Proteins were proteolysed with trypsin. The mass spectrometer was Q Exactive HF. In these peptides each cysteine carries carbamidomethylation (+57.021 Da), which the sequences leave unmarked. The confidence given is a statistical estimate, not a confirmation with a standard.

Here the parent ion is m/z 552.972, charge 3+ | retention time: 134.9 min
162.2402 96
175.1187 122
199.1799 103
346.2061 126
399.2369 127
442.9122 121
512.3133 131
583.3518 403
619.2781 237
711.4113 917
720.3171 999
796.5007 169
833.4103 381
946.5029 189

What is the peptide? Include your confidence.
RLEIAQILTNNSER
Confidence: high
Alternative assignments: none close

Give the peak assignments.
175.1187 y1; 399.2369 b3; 512.3133 b4; 583.3518 b5; 619.2781 y5; 711.4113 b6; 720.3171 y6; 833.4103 y7; 946.5029 y8

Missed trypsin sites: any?
Number missed: 1, directly after R1.

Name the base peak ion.
The peak at m/z 720.3171 is assigned to y6, which represents the last 6 residues (TNNSER), charge 1+.

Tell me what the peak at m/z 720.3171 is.
m/z 720.3171 is y6: the last 6 residues (TNNSER), charge 1+.